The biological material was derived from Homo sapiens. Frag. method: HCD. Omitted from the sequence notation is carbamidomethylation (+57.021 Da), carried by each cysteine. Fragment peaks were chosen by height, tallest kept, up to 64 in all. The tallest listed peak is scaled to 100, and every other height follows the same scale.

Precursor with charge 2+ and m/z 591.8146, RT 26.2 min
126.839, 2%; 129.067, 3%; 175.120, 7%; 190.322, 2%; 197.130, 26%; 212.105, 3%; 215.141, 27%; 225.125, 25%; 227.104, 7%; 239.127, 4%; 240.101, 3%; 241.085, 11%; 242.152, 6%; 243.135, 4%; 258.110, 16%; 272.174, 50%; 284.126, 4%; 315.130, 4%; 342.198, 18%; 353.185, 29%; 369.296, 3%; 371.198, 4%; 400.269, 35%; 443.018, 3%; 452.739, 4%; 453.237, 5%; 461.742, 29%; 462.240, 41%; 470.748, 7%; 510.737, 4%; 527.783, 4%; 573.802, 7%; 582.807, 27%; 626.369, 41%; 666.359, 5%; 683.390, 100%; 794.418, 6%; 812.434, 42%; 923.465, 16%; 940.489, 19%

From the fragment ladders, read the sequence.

The precursor ion at m/z 591.8146 carries charge 2+, so its neutral mass is 1181.615 Da.

y ladder, starting at 19.018 for water plus a proton, read from the C-terminus:
y1 175.120: +156.102 = R
y2 272.174: +97.054 = P
y3 400.269: +128.095 = K
y5 626.369: +226.100 = maybe E + P; order not shown
y6 683.390: +57.021 = G
y7 812.434: +129.044 = E
y8 940.489: +128.055 = Q
Remaining mass between the last y ion and MH+: 242.13 = maybe E + L/I, or K + N; order not shown

b series (read from the N-terminus; start 1.007, a proton):
b2 243.135: +242.128 = maybe E + L/I, or K + N; order not shown
b3 371.198: +128.063 = Q

The steps fix (242.128 Da)QEG(226.100 Da)KPR, where a mass stands for residues that they leave open.

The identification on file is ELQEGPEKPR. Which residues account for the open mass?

242.128: EL, 242.127 by calculation
226.100: PE, 226.095 by calculation
The whole peptide comes to 1181.604 Da, against 1181.615 measured.

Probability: 0.99
What each peak is: 175.12 y1, 215.14 a2, 225.13 b2-H2O, 227.10 int. PE, 240.10 int. QE-H2O, 242.15 int. LQ, 243.14 b2, 258.11 int. QE, 272.17 y2, 284.13 int. EGP, 315.13 int. QEG, 342.20 y6++, 353.19 b3-H2O, 371.20 b3, 400.27 y3, 461.74 y8-H2O++, 462.24 y8-NH3++, 470.75 y8++, 582.81 precursor-H2O++, 626.37 y5, 666.36 y6-NH3, 683.39 y6, 794.42 y7-H2O, 812.43 y7, 923.47 y8-NH3, 940.49 y8